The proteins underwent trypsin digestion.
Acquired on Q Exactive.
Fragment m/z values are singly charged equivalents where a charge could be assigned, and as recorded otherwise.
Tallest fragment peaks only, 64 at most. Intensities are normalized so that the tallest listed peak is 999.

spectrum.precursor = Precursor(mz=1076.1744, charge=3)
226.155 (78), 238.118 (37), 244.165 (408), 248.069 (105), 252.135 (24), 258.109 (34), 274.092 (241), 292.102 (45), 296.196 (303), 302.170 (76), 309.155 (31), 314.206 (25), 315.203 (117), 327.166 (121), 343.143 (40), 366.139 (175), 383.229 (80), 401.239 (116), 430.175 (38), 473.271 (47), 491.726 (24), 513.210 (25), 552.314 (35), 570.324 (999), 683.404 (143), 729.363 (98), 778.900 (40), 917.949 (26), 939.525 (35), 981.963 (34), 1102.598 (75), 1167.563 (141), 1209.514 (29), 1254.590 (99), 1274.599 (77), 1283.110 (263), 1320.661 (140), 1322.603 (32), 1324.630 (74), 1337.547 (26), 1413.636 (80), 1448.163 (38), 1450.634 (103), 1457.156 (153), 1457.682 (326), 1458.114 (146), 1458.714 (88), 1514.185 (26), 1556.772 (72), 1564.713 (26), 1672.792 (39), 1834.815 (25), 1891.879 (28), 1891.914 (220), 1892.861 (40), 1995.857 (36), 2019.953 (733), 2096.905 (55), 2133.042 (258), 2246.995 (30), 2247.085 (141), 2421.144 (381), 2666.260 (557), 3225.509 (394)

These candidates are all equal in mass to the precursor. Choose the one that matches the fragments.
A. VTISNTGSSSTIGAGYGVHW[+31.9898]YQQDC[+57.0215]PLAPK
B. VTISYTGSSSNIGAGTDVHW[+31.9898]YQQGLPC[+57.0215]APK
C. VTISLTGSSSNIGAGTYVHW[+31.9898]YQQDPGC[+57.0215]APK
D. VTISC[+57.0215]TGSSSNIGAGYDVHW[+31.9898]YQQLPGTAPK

Which one? D, VTISC[+57.0215]TGSSSNIGAGYDVHW[+31.9898]YQQLPGTAPK. b and y ion matches: 6 for A, 7 for B, 7 for C and 26 for D.

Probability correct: 0.90
Explained peaks:
- 244.165: y2
- 315.203: y3
- 473.271: y5
- 570.324: y6
- 683.404: y7
- 939.525: y9
- 1102.598: y10
- 1320.661: y11
- 729.363: y12++
- 1556.772: y13
- 778.900: y13++
- 917.949: y15++
- 1891.914: y16
- 981.963: y17++
- 2019.953: y18
- 2133.042: y19
- 2247.085: y20
- 1167.563: y21++
- 2421.144: y22
- 1254.590: y23++
- 1283.110: y24++
- 2666.260: y25
- 1413.636: y26++
- 1457.156: y27++
- 314.206: b3
- 401.239: b4
- 226.155: y2-H2O
- 552.314: y6-H2O
- 1274.599: y24-NH3++
- 1324.630: y25-H2O++
- 296.196: b3-H2O
- 383.229: b4-H2O
- 1448.163: b27-NH3++
- 248.069: internal-SC[+57.0215]
- 302.170: internal-TIS
- 327.166: internal-PGTA